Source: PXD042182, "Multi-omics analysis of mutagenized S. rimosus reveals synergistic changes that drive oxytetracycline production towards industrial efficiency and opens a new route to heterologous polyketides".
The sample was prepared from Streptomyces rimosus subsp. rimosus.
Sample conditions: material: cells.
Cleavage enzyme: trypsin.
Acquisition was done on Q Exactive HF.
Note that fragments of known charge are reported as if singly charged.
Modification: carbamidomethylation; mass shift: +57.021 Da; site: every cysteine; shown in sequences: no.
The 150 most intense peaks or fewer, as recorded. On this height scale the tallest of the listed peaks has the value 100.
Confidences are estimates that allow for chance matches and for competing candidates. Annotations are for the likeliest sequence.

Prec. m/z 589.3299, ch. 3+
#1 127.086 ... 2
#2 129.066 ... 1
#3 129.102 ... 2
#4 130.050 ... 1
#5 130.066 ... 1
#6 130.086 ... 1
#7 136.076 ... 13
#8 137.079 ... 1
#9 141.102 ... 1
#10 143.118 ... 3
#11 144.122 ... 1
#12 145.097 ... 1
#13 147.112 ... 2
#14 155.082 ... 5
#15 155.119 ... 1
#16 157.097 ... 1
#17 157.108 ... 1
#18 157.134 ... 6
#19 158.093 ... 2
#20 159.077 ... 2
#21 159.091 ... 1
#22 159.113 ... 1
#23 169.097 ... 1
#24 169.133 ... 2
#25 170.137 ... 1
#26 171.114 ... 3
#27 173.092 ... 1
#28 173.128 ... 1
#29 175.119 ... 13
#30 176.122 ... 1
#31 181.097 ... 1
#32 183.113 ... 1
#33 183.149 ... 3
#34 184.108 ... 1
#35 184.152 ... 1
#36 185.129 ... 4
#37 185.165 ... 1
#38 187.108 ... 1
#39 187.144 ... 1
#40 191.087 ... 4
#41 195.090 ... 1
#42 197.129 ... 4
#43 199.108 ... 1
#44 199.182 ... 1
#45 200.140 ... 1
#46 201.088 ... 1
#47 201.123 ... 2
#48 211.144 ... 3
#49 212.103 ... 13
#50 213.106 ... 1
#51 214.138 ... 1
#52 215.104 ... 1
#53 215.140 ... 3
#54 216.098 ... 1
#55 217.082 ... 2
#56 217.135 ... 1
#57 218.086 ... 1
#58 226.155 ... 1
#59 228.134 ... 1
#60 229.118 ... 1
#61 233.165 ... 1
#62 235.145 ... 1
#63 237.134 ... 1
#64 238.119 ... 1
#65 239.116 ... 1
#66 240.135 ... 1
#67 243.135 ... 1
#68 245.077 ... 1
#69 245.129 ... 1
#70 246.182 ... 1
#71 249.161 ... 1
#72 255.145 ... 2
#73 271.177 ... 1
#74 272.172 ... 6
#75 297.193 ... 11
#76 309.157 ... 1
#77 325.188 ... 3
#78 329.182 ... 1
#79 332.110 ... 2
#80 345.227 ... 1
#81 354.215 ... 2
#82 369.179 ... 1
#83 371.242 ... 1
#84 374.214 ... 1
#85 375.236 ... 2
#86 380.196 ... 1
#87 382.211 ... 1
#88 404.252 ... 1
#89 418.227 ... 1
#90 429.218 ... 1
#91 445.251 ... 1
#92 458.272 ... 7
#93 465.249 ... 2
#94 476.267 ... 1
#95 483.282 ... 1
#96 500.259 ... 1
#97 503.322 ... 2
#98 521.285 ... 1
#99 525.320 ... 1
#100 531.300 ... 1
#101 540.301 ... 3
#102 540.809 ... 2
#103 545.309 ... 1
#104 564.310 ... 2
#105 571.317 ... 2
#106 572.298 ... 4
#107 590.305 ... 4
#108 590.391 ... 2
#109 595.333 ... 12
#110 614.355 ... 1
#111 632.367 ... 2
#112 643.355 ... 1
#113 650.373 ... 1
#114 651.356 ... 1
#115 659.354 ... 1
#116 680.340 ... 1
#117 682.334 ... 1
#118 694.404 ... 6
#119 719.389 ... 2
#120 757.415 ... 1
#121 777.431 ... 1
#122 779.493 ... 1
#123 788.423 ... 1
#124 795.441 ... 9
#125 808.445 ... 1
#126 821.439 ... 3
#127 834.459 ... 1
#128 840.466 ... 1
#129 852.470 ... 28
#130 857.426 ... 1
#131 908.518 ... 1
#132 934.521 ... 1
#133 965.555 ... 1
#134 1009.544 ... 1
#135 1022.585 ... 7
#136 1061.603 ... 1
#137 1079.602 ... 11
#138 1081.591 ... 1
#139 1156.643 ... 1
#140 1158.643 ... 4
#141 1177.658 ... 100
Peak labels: y1 = 147.11 | y2 = 246.18 | y4 = 404.25 | y5 = 503.32 | y6 = 632.37 | y8 = 908.52 | y9 = 1009.54 | y10 = 1156.64 | b2 = 185.13 | b8 = 757.42 | y1-H2O = 129.10 | y1-NH3 = 130.09 | y6-H2O = 614.36 | b9-H2O = 840.47 | a2 = 157.13 | immonium Y = 136.08 | immonium Y iso1 = 137.08
Best candidate: AIVGPTAFTLYEVGTVK
Confidence in the match: fairly confident
Close rivals: n/a
PTMs: none
Theoretical neutral mass: 1764.9662 Da
Precursor mass error: +1.0 ppm
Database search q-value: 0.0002
From protein: Diaminopimelate decarboxylase (lysA1, A0ABY3Z065)
Protein positions: 324-340
Species: Streptomyces rimosus
Measured neutral mass: 1764.968 Da